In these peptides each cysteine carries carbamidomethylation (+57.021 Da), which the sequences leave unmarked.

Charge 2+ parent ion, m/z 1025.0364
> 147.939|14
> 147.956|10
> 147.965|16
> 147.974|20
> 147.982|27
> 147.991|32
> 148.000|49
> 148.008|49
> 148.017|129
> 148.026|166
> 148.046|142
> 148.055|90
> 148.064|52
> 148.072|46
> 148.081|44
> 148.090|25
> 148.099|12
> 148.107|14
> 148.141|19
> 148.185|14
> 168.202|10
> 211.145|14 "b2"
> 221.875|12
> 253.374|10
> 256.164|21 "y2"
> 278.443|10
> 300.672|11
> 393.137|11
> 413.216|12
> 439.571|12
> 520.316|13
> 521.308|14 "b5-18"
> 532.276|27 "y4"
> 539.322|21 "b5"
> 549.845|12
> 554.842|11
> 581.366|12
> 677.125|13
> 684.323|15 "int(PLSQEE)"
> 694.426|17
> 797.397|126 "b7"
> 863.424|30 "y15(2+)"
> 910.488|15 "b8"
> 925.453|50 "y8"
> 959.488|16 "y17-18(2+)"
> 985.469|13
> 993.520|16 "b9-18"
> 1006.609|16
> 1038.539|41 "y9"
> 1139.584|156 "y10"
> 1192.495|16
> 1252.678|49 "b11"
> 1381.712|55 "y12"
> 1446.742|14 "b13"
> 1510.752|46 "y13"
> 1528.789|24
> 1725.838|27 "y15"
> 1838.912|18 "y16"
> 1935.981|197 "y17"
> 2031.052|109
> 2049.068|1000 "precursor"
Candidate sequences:
1) IPLSQEEITLQGHAFEAR[Label:13C(6)15N(4)] [very strong]
Calculated mass: 2048.0566 Da
Intensity explained: 60%
Cleavages seen: 13 of 17
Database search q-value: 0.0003
Organism: Homo sapiens
Order not shown by the fragments: S4-Q5, G12-H13, F15-E16, A17-R18

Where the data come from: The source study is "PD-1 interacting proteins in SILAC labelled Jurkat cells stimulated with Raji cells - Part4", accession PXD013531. The specimen is from Homo sapiens. Sample details: strain: Jurkat T cells with heavy-labelled Raji B cells; material: PD-1-OST affinity-purified complexes from cell lysate; extract: Strep-Tactin affinity purification. The sample was digested using trypsin. Recorded on Orbitrap Fusion Lumos. The software merged each recognised isotope cluster into one peak at charge 1.